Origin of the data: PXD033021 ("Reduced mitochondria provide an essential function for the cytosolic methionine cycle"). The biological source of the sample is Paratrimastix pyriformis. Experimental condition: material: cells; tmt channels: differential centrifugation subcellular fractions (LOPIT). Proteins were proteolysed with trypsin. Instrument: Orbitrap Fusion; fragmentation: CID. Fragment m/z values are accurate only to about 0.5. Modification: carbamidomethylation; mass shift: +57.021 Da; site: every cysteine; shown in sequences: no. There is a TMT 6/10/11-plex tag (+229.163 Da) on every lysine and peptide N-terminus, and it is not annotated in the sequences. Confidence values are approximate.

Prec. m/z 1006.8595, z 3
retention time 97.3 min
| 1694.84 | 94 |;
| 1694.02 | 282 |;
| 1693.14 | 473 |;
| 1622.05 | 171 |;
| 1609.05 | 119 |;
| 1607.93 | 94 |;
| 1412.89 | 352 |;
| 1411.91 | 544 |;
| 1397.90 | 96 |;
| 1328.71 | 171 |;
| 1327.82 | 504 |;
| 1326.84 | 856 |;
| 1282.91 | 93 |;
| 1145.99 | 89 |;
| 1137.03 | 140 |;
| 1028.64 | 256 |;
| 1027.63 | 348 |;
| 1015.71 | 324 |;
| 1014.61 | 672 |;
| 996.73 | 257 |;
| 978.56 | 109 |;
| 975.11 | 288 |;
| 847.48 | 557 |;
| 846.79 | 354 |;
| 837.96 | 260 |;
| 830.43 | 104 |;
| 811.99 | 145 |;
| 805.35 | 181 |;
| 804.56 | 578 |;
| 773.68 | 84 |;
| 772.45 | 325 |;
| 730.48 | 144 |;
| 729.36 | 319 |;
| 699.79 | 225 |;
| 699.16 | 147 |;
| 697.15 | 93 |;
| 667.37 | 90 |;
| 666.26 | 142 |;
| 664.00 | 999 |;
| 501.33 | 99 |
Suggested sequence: VTAPSSPGTPSAEPLAPSQPSTPTENIR (probable)
Elemental formula: C127[13C]4H213N34[15N]O46 | Share of listed intensity explained: 78% | Backbone bonds with an ion: 10 of 27 | Source protein: Polymerase nucleotidyl transferase domain-containing protein (PAPYR_3392, A0ABQ8UMG3) | Location: 63-90 | Organism: Paratrimastix pyriformis | Observed mass: 3017.557 Da | Order taken from the database: V1-A3, P4-S6, P7-T9, P10-A12, P14-L15, P17-Q19, P20-S21, P23-R28
Fragment ions: 729.36 y6, 830.43 y7, 1014.61 y9, 1326.84 y12, 664.00 y12²⁺, 1397.90 y13, 699.79 y13²⁺, 1607.93 y15, 804.56 y15²⁺, 996.73 y19²⁺, 501.33 b3, 772.45 b6, 1027.63 b9, 1282.91 b12, 1411.91 b13, 1622.05 b15, 1693.14 b16, 846.79 b16²⁺, 1145.99 b22²⁺, 1137.03 b22-H2O²⁺, 730.48 y6 isotope, 1015.71 y9 isotope, 1028.64 b9 isotope, 1327.82 y12 isotope, 1412.89 b13 isotope, 1694.02 b16 isotope